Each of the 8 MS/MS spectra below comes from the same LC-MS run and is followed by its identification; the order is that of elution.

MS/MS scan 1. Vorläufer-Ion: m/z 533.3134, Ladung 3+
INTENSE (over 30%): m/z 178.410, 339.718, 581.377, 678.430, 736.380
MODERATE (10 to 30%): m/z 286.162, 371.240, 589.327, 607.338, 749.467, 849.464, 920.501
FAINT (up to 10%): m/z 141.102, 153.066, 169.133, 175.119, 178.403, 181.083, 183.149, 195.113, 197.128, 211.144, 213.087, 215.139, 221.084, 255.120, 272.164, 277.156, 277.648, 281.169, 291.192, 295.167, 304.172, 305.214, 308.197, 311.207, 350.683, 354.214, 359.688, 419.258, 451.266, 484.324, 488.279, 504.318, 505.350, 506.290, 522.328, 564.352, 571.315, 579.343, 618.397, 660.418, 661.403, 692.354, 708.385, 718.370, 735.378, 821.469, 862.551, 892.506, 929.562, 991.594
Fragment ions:
| m/z | ion |
|---|---|
| 678.430 | y6 |
| 736.380 | b4 |
| 581.377 | y5 |
| 339.718 | y6^2 |
| 849.464 | b5 |
| 920.501 | b6 |
| 371.240 | y3 |
| 749.467 | y7 |
| 589.327 | b3-H2O |
| 607.338 | b3 |
| 419.258 | b1 |
| 661.403 | y6-NH3 |
| 291.192 | y5^2 |
| 506.290 | b2 |
| 708.385 | a4 |
| 354.214 | y3-NH3 |
| 862.551 | y8 |
| 484.324 | y4 |
| 718.370 | b4-H2O |
| 175.119 | y1 |
| 308.197 | internal PPL |
| 821.469 | a5 |
| 183.149 | internal PL-CO |
| 991.594 | y9 |
| 211.144 | internal PL |
| 488.279 | b2-H2O |
| 892.506 | a6 |
| 504.318 | internal PPLPV |
| 197.128 | internal PV |
| 579.343 | a3 |
| 564.352 | y5-NH3 |
| 305.214 | intact tag |
| 169.133 | internal PV-CO |
| 195.113 | internal PP |
Shortlist:
  [+304.2071]-NSTELAPPLPVR (prob. 99%)
Mass error: +1.5 ppm; Protein: Dedicator of cytokinesis protein 5 (DOCK5, Q9H7D0); Residues whose order the peaks leave open: P10-V11

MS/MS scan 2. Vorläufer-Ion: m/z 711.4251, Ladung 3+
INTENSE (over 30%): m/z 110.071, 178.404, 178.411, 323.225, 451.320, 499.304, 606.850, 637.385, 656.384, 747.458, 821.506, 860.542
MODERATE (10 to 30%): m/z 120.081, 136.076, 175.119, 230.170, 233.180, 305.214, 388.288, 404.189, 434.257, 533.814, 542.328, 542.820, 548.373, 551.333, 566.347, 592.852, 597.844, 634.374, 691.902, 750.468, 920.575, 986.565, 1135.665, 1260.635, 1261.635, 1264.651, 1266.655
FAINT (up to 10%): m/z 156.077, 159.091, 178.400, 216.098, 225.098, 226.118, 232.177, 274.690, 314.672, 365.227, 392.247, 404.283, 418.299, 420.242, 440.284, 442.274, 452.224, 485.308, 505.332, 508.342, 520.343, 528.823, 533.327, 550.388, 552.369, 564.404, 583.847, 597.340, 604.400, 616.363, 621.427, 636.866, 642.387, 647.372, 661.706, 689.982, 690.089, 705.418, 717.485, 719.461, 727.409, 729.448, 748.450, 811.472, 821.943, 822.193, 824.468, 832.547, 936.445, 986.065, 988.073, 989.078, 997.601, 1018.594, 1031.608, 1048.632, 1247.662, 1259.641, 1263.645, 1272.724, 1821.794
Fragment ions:
| m/z | ion |
|---|---|
| 451.320 | y1 |
| 860.542 | b5 |
| 110.071 | imm. H |
| 747.458 | b4 |
| 821.506 | y5 |
| 606.850 | b8^2 |
| 637.385 | y3 |
| 656.384 | b9^2 |
| 499.304 | b6^2 |
| 750.468 | y4 |
| 566.347 | y2 |
| 542.820 | b7^2 |
| 597.844 | b8-H2O^2 |
| 691.902 | b10^2 |
| 305.214 | intact tag |
| 634.374 | b3 |
| 920.575 | y6 |
| 533.814 | b7-H2O^2 |
| 1135.665 | y8 |
| 434.257 | b1 |
| 748.450 | b11^2 |
| 616.363 | b3-H2O |
| 1048.632 | y7 |
| 636.866 | y9^2 |
| 729.448 | b4-H2O |
| 225.098 | internal HS |
| 216.098 | internal SQ |
| 1272.724 | y9 |
| 533.327 | b2 |
| 505.332 | a2 |
| 705.418 | precursor-H2O^3 |
| 1031.608 | y7-NH3 |
| 832.547 | a5 |
| 719.461 | a4 |
| 997.601 | b6 |
| 452.224 | internal HSQV |
Shortlist:
  [+304.2071]-EVTLIHSQVALADK[+304.2071] (prob. 99%)
Mass error: +1.7 ppm; Protein: Ferroptosis suppressor protein 1 (AIFM2, Q9BRQ8); Residues whose order the peaks leave open: none

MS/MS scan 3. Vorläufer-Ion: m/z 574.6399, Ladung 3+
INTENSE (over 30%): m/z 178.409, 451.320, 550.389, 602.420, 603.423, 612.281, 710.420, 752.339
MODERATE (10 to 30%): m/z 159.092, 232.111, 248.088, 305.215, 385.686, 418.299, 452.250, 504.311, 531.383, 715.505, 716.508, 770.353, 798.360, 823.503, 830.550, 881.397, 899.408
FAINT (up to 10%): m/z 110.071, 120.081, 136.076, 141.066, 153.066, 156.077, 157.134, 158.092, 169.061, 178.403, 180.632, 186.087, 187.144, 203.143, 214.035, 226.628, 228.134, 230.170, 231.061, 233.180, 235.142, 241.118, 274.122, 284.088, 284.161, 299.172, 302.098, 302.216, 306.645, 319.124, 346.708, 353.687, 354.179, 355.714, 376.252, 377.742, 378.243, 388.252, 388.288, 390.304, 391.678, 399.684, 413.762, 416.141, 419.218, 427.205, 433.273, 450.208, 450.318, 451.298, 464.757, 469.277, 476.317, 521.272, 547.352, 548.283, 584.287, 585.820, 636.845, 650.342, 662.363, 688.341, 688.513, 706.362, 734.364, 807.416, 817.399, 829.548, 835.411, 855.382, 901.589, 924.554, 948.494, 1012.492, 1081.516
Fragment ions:
| m/z | ion |
|---|---|
| 451.320 | y1 |
| 710.420 | y3 |
| 550.389 | y2 |
| 612.281 | b2 |
| 159.092 | imm. W |
| 452.250 | b1 |
| 899.408 | b4 |
| 881.397 | b4-H2O |
| 823.503 | y4 |
| 305.215 | intact tag |
| 798.360 | b3 |
| 835.411 | b4-CH4SO |
| 1012.492 | b5 |
| 924.554 | y5 |
| 584.287 | a2 |
| 548.283 | b2-CH4SO |
| 355.714 | y3^2 |
| 734.364 | b3-CH4SO |
| 948.494 | b5-CH4SO |
Shortlist:
  [+304.2071]-M[+15.9949]C[+57.0215]WTLC[+57.0215]VK[+304.2071] (prob. 99%)
Mass error: +1.1 ppm; Protein: Switch-associated protein 70 (SWAP70, Q9UH65); Residues whose order the peaks leave open: none

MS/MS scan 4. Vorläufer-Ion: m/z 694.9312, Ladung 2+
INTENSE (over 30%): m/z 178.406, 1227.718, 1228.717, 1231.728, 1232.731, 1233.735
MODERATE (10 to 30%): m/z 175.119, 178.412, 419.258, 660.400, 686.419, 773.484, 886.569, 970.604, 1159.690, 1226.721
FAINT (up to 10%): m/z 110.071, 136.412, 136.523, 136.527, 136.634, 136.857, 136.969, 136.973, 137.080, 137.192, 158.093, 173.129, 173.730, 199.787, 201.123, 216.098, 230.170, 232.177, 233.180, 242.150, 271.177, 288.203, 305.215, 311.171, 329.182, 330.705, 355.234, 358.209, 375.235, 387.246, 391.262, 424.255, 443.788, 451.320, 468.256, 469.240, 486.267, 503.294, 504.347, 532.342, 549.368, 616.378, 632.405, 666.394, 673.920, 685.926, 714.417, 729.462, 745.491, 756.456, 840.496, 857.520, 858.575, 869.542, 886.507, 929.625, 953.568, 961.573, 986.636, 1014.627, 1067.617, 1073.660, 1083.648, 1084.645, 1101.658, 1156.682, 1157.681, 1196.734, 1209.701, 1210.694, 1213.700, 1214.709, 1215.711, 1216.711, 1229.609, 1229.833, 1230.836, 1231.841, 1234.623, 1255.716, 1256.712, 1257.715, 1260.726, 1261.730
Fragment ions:
| m/z | ion |
|---|---|
| 773.484 | b4 |
| 175.119 | y1 |
| 660.400 | b3 |
| 886.569 | b5 |
| 419.258 | b1 |
| 970.604 | y8 |
| 686.419 | precursor-NH3^2 |
| 857.520 | y7 |
| 1014.627 | b6 |
| 532.342 | b2 |
| 685.926 | precursor-H2O^2 |
| 729.462 | y6 |
| 1083.648 | b7-H2O |
| 616.378 | y5 |
| 1101.658 | b7 |
| 375.235 | y3 |
| 503.294 | y4 |
| 305.215 | intact tag |
| 358.209 | y3-NH3 |
| 288.203 | y2 |
| 158.093 | y1-NH3 |
| 486.267 | y4-NH3 |
| 504.347 | a2 |
| 271.177 | y2-NH3 |
| 1196.734 | b8-H2O |
| 745.491 | a4 |
| 311.171 | internal IQS-H2O |
| 858.575 | a5 |
| 355.234 | internal LQL |
| 840.496 | y7-NH3 |
| 391.262 | a1 |
| 632.405 | a3 |
| 1073.660 | a7 |
| 986.636 | a6 |
| 869.542 | b5-NH3 |
| 329.182 | internal IQS |
| 756.456 | b4-NH3 |
Shortlist:
  [+304.2071]-NLQLIQSIR (prob. 99%)
Mass error: +0.5 ppm; Protein: E3 ubiquitin-protein ligase ZNF598 (ZNF598, Q86UK7); Residues whose order the peaks leave open: none

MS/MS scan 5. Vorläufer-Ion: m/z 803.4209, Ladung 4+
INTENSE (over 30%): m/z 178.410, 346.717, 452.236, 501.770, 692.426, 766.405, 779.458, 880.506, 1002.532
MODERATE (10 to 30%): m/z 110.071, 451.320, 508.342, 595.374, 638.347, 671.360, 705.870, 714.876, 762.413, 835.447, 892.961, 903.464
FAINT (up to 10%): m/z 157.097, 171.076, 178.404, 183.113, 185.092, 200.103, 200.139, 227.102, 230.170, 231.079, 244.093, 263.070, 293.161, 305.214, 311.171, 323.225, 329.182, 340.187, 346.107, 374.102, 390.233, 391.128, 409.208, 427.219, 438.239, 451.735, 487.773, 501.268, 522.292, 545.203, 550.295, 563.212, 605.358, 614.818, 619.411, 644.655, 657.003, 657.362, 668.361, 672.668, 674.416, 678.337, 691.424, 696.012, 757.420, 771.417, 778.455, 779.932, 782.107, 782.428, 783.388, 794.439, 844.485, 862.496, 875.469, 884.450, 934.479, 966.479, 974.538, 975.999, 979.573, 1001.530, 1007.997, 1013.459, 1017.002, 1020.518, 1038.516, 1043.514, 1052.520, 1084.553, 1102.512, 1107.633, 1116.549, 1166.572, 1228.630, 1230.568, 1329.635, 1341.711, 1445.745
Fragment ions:
| m/z | ion |
|---|---|
| 692.426 | y4 |
| 1002.532 | b6 |
| 452.236 | b5^2 |
| 880.506 | y6 |
| 501.770 | b6^2 |
| 779.458 | y5 |
| 346.717 | y4^2 |
| 766.405 | b4 |
| 892.961 | b13^2 |
| 835.447 | b12^2 |
| 595.374 | y3 |
| 903.464 | b5 |
| 508.342 | y2 |
| 762.413 | b11-H2O^2 |
| 705.870 | b10-H2O^2 |
| 638.347 | b3 |
| 671.360 | b9^2 |
| 714.876 | b10^2 |
| 110.071 | imm. H |
| 451.320 | y1 |
| 614.818 | b8^2 |
| 771.417 | b11^2 |
| 979.573 | y7 |
| 1052.520 | b16^2 |
| 1116.549 | b17^2 |
| 966.479 | b14^2 |
| 1017.002 | b15^2 |
| 1043.514 | b16-H2O^2 |
| 1007.997 | b15-H2O^2 |
| 390.233 | y5^2 |
| 668.361 | internal PEISIQ |
| 974.538 | a6 |
| 305.214 | intact tag |
| 340.187 | internal PEI |
| 1341.711 | b9 |
| 427.219 | internal PEIS |
| 185.092 | internal SP |
| 157.097 | internal SP-CO |
| 311.171 | internal SIQ-H2O |
| 674.416 | y4-H2O |
| 227.102 | internal PE |
| 200.103 | internal AQ |
| 263.070 | internal DM[+15.9949] |
| 1107.633 | y8 |
| 244.093 | internal DQ |
| 391.128 | internal QDM[+15.9949] |
| 875.469 | a5 |
| 1228.630 | b8 |
| 329.182 | internal SIQ |
| 862.496 | y6-H2O |
| 550.295 | b7^2 |
| 884.450 | b13-NH3^2 |
Shortlist:
  [+304.2071]-FADQHVPEISIQDM[+15.9949]TAQVTSPSGK[+304.2071] (prob. 99%)
Mass error: +0.7 ppm; Protein: Isoform 3 of Filamin-A (FLNA, P21333-3); Residues whose order the peaks leave open: F1-D3

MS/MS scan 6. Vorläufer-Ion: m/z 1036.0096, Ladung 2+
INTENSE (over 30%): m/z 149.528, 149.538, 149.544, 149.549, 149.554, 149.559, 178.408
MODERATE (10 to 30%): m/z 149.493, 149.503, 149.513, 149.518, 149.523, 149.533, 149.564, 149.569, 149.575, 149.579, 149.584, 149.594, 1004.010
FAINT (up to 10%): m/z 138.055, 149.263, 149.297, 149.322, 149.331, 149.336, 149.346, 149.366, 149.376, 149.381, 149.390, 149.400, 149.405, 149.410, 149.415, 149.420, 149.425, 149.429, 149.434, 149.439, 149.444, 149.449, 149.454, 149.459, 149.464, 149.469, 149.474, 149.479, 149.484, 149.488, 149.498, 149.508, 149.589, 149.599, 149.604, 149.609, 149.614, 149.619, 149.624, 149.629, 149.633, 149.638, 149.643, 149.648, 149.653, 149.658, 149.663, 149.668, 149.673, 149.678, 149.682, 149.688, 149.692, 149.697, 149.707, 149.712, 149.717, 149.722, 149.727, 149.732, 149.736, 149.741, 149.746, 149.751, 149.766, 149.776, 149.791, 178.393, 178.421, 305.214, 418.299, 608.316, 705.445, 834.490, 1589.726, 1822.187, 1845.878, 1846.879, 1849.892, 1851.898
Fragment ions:
| m/z | ion |
|---|---|
| 1004.010 | precursor-CH4SO^2 |
| 608.316 | y5 |
| 1589.726 | y14-CH4SO |
| 418.299 | b1 |
| 834.490 | b5 |
| 705.445 | b4 |
| 305.214 | intact tag |
Shortlist:
  [+304.2071]-ISSIEFGYM[+15.9949]DYAQAR (prob. 90%)
Mass error: -0.3 ppm; Protein: Choline kinase alpha (CHKA, P35790); Residues whose order the peaks leave open: S2-I4, F6-D10, Y11-R15

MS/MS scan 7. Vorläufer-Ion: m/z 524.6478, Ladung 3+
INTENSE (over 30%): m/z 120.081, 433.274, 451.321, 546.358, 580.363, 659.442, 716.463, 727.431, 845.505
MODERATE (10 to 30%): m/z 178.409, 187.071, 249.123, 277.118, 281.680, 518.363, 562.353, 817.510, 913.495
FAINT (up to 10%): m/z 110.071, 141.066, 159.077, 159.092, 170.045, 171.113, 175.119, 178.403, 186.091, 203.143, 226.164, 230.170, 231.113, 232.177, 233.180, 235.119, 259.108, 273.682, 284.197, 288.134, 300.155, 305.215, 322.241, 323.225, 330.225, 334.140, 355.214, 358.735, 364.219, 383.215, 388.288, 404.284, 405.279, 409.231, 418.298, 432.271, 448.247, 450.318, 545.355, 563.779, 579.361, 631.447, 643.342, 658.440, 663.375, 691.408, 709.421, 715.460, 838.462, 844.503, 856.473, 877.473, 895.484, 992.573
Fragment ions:
| m/z | ion |
|---|---|
| 546.358 | b2 |
| 451.321 | y1 |
| 120.081 | imm. F |
| 433.274 | b1 |
| 580.363 | y2 |
| 845.505 | b5 |
| 716.463 | b4 |
| 659.442 | b3 |
| 727.431 | y3 |
| 249.123 | internal EF-CO |
| 562.353 | y2-H2O |
| 187.071 | internal GE |
| 913.495 | y5 |
| 817.510 | a5 |
| 277.118 | internal EF |
| 518.363 | a2 |
| 281.680 | y2-H2O^2 |
| 305.215 | intact tag |
| 631.447 | a3 |
| 405.279 | a1 |
| 364.219 | y3^2 |
| 895.484 | y5-H2O |
| 159.077 | internal GE-CO |
| 856.473 | y4 |
| 992.573 | b6 |
| 300.155 | internal LGE |
| 226.164 | y1^2 |
| 259.108 | internal EF-H2O |
| 171.113 | internal LG |
| 334.140 | internal GEF |
| 355.214 | y3-H2O^2 |
| 838.462 | y4-H2O |
| 448.247 | y5-H2O^2 |
| 709.421 | y3-H2O |
| 284.197 | internal LLG |
Shortlist:
  [+304.2071]-QLLGEFEK[+304.2071] (prob. 99%)
Mass error: -0.0 ppm; Protein: Protein OS-9 (OS9, Q13438); Residues whose order the peaks leave open: none

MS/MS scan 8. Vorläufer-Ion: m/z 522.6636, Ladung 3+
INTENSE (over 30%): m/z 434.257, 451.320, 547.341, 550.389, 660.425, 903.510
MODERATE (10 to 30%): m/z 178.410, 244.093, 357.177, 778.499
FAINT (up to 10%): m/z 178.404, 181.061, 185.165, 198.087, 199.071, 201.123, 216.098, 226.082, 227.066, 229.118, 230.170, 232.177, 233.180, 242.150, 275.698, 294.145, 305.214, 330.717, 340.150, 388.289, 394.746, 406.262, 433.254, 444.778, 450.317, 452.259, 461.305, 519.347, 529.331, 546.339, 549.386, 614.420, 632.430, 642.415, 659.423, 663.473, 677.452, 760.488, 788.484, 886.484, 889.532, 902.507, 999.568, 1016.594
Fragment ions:
| m/z | ion |
|---|---|
| 451.320 | y1 |
| 547.341 | b2 |
| 903.510 | b5 |
| 550.389 | y2 |
| 660.425 | b3 |
| 434.257 | b1 |
| 244.093 | internal QD |
| 778.499 | y4 |
| 357.177 | internal LQD |
| 663.473 | y3 |
| 788.484 | b4 |
| 201.123 | internal DL-CO |
| 519.347 | a2 |
| 1016.594 | b6 |
| 886.484 | b5-NH3 |
| 305.214 | intact tag |
| 242.150 | internal LQ |
| 632.430 | a3 |
| 529.331 | b2-H2O |
| 760.488 | y4-H2O |
| 229.118 | internal DL |
| 406.262 | a1 |
| 275.698 | y2^2 |
| 444.778 | y5-H2O^2 |
| 889.532 | y5-NH3 |
| 642.415 | b3-H2O |
| 216.098 | internal QD-CO |
| 999.568 | b6-NH3 |
Shortlist:
  [+304.2071]-EILQDLVK[+304.2071] (prob. 99%)
Mass error: +0.3 ppm; Protein: Proteasome adapter and scaffold protein ECM29 (ECPAS, Q5VYK3); Residues whose order the peaks leave open: none

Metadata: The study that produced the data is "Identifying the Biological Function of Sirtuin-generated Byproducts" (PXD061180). The sample was taken from Homo sapiens. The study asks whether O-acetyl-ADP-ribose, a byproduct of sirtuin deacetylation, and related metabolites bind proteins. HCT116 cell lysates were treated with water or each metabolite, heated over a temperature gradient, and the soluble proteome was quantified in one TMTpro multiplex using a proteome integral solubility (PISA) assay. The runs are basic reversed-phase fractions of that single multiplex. Sample details: strain: HCT116; material: cell lysate; extract: soluble fraction after 48-58 °C heat gradient; multiplexed treatments: water control, O-acetyl-ADP-ribose, ADP-ribose, nicotinamide, NAD, AMP (1 mM each). The digest was prepared with trypsin. The instrument in this experiment was Orbitrap Fusion Lumos; ions were fragmented by HCD.